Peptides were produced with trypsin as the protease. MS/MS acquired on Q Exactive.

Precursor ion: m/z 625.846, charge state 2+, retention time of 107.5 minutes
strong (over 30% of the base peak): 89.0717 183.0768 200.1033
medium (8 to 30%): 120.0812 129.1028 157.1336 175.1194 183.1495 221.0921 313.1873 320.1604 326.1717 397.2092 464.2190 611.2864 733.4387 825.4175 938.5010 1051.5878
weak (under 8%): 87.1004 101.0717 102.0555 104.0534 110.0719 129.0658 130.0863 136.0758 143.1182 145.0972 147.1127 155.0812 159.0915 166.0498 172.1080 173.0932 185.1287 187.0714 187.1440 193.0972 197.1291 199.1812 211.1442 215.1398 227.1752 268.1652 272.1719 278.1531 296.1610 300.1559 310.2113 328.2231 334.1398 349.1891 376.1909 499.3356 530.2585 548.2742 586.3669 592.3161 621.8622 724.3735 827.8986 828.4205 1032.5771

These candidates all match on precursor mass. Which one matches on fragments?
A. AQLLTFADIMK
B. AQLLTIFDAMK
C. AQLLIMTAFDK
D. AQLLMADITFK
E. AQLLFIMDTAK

Pick B, AQLLTIFDAMK.

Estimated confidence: 99%
Peak annotations: 101.0717 immonium Q; 104.0534 immonium M; 120.0812 immonium F; 129.1028 y1-H2O; 130.0863 y1-NH3; 147.1127 y1; 172.1080 a2; 183.0768 b2-NH3; 187.0714 internal-DA; 187.1440 internal-LT-CO; 197.1291 internal-LT-H2O; 199.1812 internal-LL-CO; 200.1033 b2; 215.1398 internal-LT; 227.1752 internal-LL; 278.1531 y2; 296.1610 b3-NH3; 310.2113 internal-LLT-H2O; 313.1873 b3; 328.2231 internal-LLT; 334.1398 internal-FDA; 349.1891 y3; 464.2190 y4; 611.2864 y5; 724.3735 y6; 825.4175 y7; 938.5010 y8; 1051.5878 y9